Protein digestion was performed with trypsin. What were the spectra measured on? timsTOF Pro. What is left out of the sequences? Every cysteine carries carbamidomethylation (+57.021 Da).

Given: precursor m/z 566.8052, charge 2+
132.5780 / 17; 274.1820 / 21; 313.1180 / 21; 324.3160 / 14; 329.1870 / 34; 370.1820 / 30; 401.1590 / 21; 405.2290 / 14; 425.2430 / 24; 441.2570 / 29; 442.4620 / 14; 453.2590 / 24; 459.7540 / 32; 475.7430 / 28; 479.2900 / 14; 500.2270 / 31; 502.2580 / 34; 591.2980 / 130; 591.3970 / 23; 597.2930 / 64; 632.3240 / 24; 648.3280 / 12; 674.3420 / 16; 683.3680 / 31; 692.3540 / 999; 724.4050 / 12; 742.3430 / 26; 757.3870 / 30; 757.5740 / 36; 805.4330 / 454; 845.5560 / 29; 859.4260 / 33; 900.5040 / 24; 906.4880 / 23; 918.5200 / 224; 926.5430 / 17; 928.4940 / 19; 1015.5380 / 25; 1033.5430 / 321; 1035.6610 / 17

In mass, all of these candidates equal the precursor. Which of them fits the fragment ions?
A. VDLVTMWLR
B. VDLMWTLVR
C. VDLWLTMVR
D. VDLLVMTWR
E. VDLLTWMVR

Answer: E

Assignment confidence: firm
Fragment matches: 274.18 (y2), 405.23 (y3), 459.75 (y7++), 591.30 (y4), 674.34 (y5-H2O), 692.35 (y5), 805.43 (y6), 859.43 (b7), 900.50 (y7-H2O), 918.52 (y7), 1015.54 (y8-H2O), 1033.54 (y8)